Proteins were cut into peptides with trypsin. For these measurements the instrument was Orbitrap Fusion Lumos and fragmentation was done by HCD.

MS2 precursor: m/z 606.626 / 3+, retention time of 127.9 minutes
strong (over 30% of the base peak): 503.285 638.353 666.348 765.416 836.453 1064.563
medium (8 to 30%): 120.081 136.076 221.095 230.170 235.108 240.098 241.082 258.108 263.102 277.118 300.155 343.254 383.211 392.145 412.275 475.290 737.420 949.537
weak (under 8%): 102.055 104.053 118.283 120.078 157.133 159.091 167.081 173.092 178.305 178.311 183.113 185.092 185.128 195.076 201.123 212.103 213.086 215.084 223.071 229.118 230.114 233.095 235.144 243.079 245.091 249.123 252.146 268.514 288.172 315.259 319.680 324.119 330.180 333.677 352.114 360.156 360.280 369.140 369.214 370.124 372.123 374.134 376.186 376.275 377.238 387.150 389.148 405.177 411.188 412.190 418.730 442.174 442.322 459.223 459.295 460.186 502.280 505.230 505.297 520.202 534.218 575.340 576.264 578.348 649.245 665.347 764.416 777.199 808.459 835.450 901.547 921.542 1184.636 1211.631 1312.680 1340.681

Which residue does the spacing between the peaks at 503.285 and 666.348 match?
Peak-to-peak difference 163.063; matches tyrosine (Y), residue mass 163.063.

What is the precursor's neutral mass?
(m/z − 1.00728) × 3 = 1816.856 Da.

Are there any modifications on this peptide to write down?
Yes. The peptide carries the following: a TMT 6/10/11-plex tag on the N-terminus and carbamidomethylation on C2.

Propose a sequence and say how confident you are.
[+229.1629]-LC[+57.0215]YVALDFEQEMA (confidence 0.99)

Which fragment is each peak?
503.285	b2
666.348	b3
765.416	b4
836.453	b5
1064.563	b7
638.353	a3
240.098	EQ-18 internal
136.076	Y immonium
235.108	DF-28 internal
343.254	b1
258.108	EQ internal
120.081	F immonium
300.155	ALD internal
737.420	a4
221.095	y2
230.170	whole tag
277.118	FE internal
949.537	b6
475.290	a2
263.102	DF internal
392.145	DFE internal
229.118	LD internal
1211.631	b8
249.123	FE-28 internal
315.259	a1
230.114	EQ-28 internal
1340.681	b9
104.053	M immonium
405.177	FEQ internal
185.128	AL internal
369.140	EQE-18 internal
157.133	AL-28 internal
808.459	a5
520.202	DFEQ internal
376.186	LDF internal
102.055	E immonium
389.148	QEM internal
460.186	y4-18
921.542	a6
505.230	LDFE internal
534.218	FEQE internal
374.134	DFE-18 internal
201.123	LD-28 internal
387.150	EQE internal
1312.680	a9

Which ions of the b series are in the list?
b1, b2, b3, b4, b5, b6, b7, b8 and b9.

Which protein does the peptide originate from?
Actin, cytoplasmic 2 (Actg1, P63260), residues 216 to 228 (other genes whose proteins hold it: 1).

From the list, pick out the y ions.
y2.